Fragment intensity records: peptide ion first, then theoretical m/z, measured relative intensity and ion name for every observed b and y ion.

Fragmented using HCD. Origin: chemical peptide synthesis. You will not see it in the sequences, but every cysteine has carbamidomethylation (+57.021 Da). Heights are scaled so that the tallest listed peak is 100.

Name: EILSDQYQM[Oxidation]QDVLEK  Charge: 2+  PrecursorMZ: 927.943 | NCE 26
147.11  29% = y1
243.13  100% = b2
276.16  45% = y2
356.22  24% = b3
389.24  85% = y3
443.25  10% = b4
488.31  25% = y4
503.75  1% = y8(2+)
558.28  10% = b5
585.28  7% = y9(2+)
603.33  24% = y5
649.31  9% = y10(2+)
686.34  12% = b6
706.82  9% = y11(2+)
731.39  30% = y6
750.34  22% = y12(2+)
806.88  62% = y13(2+)
849.40  13% = b7
863.42  3% = y14(2+)
878.43  50% = y7
977.46  5% = b8
1006.49  65% = y8
1124.49  4% = b9
1169.55  68% = y9
1252.55  3% = b10
1297.61  26% = y10
1367.58  5% = b11
1412.64  37% = y11
1466.65  8% = b12
1499.67  58% = y12
1579.73  2% = b13
1612.75  15% = y13
1708.77  1% = b14

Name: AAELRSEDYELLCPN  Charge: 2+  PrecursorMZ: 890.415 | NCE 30
133.06  3% = y1
143.08  1% = b2
230.11  100% = y2
272.12  1% = b3
390.14  49% = y3
503.23  1% = y4
518.24  2% = b9(2+)
541.31  4% = b5
582.76  13% = b10(2+)
616.31  2% = y5
639.30  8% = b11(2+)
757.38  4% = b7
872.41  18% = b8
1035.47  6% = b9
1164.52  36% = b10
1277.60  32% = b11
1390.68  43% = b12
1550.72  29% = b13

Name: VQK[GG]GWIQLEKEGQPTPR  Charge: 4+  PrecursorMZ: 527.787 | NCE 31
175.12  5% = y1
228.13  22% = b2
235.64  20% = y4(2+)
272.17  22% = y2
357.19  14% = b5(2+)
373.22  7% = y3
413.73  6% = b6(2+)
428.23  3% = y11(3+)
456.75  28% = y8(2+)
470.27  100% = y4
477.76  3% = b7(2+)
521.27  24% = y9(2+)
527.29  4% = b4
527.95  2% = y13(3+)
577.81  68% = y10(2+)
579.31  3% = b14(3+)
598.33  6% = y5
627.67  19% = y15(3+)
641.84  70% = y11(2+)
645.34  1% = b16(3+)
655.35  32% = y6
670.36  3% = y16(3+)
698.38  18% = y12(2+)
713.37  34% = b5
727.39  8% = b11(2+)
755.90  1% = b12(2+)
784.39  27% = y7
791.42  4% = y13(2+)
819.93  9% = y14(2+)
826.46  11% = b6
912.49  14% = y8
954.52  3% = b7
1041.53  9% = y9
1154.62  2% = y10

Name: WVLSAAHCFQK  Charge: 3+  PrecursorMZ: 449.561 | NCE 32
147.11  40% = y1
275.17  10% = y2
286.15  23% = b2
360.17  43% = y5(2+)
383.21  3% = b7(2+)
395.69  31% = y6(2+)
422.24  17% = y3
431.21  37% = y7(2+)
474.72  100% = y8(2+)
531.26  63% = y9(2+)
536.76  4% = b9(2+)
580.80  18% = y10(2+)
582.27  51% = y4
719.33  43% = y5
790.37  28% = y6
861.40  24% = y7
948.44  59% = y8
1061.52  4% = y9

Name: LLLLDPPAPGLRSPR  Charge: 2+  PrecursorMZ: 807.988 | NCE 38
175.12  4% = y1
227.18  15% = b2
272.17  2% = y2
340.26  4% = b3
359.20  2% = y3
391.74  4% = y7(2+)
427.25  2% = y8(2+)
475.78  15% = y9(2+)
515.30  6% = y4
524.31  100% = y10(2+)
782.46  3% = y7
853.50  2% = y8
950.55  4% = y9
987.59  2% = b10
1047.61  9% = y10